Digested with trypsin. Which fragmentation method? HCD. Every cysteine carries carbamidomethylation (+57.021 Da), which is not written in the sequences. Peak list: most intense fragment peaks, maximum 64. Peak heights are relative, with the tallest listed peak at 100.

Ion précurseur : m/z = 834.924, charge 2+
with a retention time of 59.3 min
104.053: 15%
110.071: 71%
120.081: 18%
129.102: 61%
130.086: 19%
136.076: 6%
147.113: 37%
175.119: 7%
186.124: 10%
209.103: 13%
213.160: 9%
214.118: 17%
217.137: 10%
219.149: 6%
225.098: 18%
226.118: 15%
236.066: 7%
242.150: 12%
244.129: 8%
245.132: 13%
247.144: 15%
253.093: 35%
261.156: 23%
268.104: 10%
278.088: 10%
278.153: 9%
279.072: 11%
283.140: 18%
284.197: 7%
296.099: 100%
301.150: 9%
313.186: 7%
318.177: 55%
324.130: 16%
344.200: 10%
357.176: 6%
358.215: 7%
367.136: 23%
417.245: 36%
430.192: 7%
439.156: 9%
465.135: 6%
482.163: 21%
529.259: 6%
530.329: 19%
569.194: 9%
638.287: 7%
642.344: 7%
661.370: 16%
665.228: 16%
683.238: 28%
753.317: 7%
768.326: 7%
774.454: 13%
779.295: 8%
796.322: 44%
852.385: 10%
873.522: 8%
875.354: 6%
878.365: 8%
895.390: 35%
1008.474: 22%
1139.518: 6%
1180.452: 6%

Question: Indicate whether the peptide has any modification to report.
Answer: Yes. Present: carbamylation on the N-terminus.

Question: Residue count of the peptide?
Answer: Peptide length = 15 residues.

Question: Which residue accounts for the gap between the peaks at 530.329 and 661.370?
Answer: Difference 131.041, in line with methionine (M) (residue mass 131.040).

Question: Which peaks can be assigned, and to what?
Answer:
m/z 147.113: y1
m/z 261.156: y2
m/z 318.177: y3
m/z 417.245: y4
m/z 530.329: y5
m/z 661.370: y6
m/z 774.454: y7
m/z 873.522: y8
m/z 296.099: b2
m/z 367.136: b3
m/z 482.163: b4
m/z 569.194: b5
m/z 683.238: b6
m/z 796.322: b7
m/z 895.390: b8
m/z 1008.474: b9
m/z 1139.518: b10
m/z 129.102: y1-18
m/z 130.086: y1-17
m/z 244.129: y2-17
m/z 301.150: y3-17
m/z 278.088: b2-18
m/z 665.228: b6-18
m/z 779.295: b7-17
m/z 878.365: b8-17
m/z 268.104: a2
m/z 768.326: a7
m/z 209.103: internal-HA
m/z 213.160: internal-IV
m/z 217.137: internal-IM-28
m/z 245.132: internal-IM
m/z 324.130: internal-HAD
m/z 344.200: internal-VIM
m/z 358.215: internal-IML
m/z 430.192: internal-DSNI
m/z 104.053: Imm-M
m/z 110.071: Imm-H

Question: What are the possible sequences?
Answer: [+43.0058]-DHADSNIVIMLVGNK [99%]

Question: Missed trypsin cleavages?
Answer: No missed cleavages.